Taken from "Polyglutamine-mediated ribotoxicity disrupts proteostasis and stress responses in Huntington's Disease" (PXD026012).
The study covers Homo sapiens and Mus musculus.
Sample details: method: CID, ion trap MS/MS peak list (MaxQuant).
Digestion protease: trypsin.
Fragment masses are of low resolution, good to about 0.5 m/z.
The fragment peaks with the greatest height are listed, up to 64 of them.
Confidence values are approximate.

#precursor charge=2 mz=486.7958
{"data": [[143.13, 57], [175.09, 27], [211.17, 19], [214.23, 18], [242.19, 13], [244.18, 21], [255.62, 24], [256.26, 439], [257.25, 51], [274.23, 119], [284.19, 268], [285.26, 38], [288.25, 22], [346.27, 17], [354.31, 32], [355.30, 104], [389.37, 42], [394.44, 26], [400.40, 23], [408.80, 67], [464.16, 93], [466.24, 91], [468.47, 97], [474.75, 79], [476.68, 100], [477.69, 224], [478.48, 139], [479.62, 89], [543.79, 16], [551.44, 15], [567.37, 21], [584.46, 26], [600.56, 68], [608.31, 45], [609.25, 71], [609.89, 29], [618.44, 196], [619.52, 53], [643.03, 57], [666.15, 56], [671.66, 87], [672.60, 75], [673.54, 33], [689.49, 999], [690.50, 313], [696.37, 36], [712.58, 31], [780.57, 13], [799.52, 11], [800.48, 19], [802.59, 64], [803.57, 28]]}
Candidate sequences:
1. [Carbamidomethyl]-LLAQTTLR (80%)
2. anything else (20%)
Assigned peaks: a(1) 143.13 | y(1) 175.09 | a(2) 256.26 | b(2) 284.19 | y(2) 288.25 | b(3) 355.30 | y(3) 389.37 | prec-18^2 477.69 | b(5)-17 567.37 | b(5) 584.46 | y(5) 618.44 | y(5) 13C 619.52 | y(6) 689.49 | y(6) 13C 690.50 | b(7)-18 780.57 | y(7) 802.59 | y(7) 13C 803.57